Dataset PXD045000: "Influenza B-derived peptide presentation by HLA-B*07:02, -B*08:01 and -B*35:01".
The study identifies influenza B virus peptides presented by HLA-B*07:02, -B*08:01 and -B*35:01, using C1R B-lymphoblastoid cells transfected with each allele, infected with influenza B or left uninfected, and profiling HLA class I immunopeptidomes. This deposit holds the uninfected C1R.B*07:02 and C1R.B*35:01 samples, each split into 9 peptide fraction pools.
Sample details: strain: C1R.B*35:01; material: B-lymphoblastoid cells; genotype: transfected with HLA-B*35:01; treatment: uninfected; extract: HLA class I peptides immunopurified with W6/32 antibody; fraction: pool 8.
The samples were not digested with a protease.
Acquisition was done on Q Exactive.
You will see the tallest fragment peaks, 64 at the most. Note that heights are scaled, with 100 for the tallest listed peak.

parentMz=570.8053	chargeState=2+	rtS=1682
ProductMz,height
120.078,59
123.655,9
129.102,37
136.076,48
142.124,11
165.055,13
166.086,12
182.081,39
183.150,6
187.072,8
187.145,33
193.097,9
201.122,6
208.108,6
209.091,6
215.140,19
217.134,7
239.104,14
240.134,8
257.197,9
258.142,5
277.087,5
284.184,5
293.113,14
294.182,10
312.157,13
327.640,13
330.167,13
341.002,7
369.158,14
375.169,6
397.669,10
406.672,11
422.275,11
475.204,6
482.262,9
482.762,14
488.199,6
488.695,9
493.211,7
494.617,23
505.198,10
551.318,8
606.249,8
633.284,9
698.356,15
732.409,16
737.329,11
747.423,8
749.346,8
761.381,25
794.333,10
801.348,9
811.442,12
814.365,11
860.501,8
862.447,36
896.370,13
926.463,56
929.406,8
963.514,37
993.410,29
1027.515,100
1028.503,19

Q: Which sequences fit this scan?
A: ITDLM(+15.99)EKKF
Confidence: 0.99

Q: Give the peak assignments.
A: 120.078 -> immonium F, 166.086 -> y1, 187.145 -> a2, 215.140 -> b2, 294.182 -> y2, 312.157 -> b3-18, 330.167 -> b3, 422.275 -> y3, 505.198 -> int DLM(+15.99)E, 551.318 -> y4, 698.356 -> y5, 811.442 -> y6, 926.463 -> y7, 963.514 -> y8-64, 1027.515 -> y8

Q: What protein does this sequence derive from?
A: Myeloid cell nuclear differentiation antigen (MNDA, P41218), residues 48 to 56.

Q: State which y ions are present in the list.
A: y1, y2, y3, y4, y5, y6, y7 and y8.

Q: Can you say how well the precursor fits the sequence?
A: Taking 570.8021 as the calculated m/z, the error equals +5.6 ppm.

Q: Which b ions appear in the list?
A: b2 and b3.